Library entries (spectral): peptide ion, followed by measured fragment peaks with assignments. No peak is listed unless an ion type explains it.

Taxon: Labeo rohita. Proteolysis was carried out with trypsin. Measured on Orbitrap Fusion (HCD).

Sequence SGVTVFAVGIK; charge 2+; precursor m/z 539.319
* 120.079		45 "F immonium"
* 129.101		21 "y1-H2O"
* 130.085		8 "y1-NH3"
* 143.116		22 "int. AV-CO"
* 145.059		14 "b2"
* 147.111		20 "y1"
* 171.111		16 "int. AV"
* 173.127		36 "int. VT-CO"
* 183.111		9 "int. VT-H2O"
* 201.121		32 "int. VT"
* 219.110		6 "int. FA"
* 244.130		30 "b3"
* 258.142		9 "int. GVT"
* 260.195		10 "y2"
* 317.216		27 "y3"
* 318.178		12 "int. VFA"
* 327.164		30 "b4-H2O"
* 345.173		20 "b4"
* 348.190		6 "int. TVF"
* 375.201		7 "int. FAVG"
* 416.284		15 "y4"
* 419.224		10 "int. TVFA"
* 426.228		7 "b5-H2O"
* 487.318		18 "y5"
* 634.387		75 "y6"
* 733.455		45 "y7"
* 834.502		100 "y8"
Certainty: confident, 99%

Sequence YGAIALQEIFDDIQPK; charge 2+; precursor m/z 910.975
* 120.080		13 "F immonium"
* 129.101		15 "y1-H2O"
* 136.074		32 "Y immonium"
* 147.112		17 "y1"
* 185.125		20 "int. AI"
* 221.090		57 "b2"
* 242.148		27 "int. LQ"
* 244.164		56 "y2"
* 292.127		100 "b3"
* 313.184		30 "int. ALQ"
* 476.250		28 "b5"
* 715.350		17 "y6"
* 862.414		47 "y7"
* 975.505		38 "y8"
* 1104.551		43 "y9"
* 1215.585		28 "y10-NH3"
* 1232.621		26 "y10"
* 1345.682		51 "y11"
* 1416.723		69 "y12"
Certainty: confident, 99%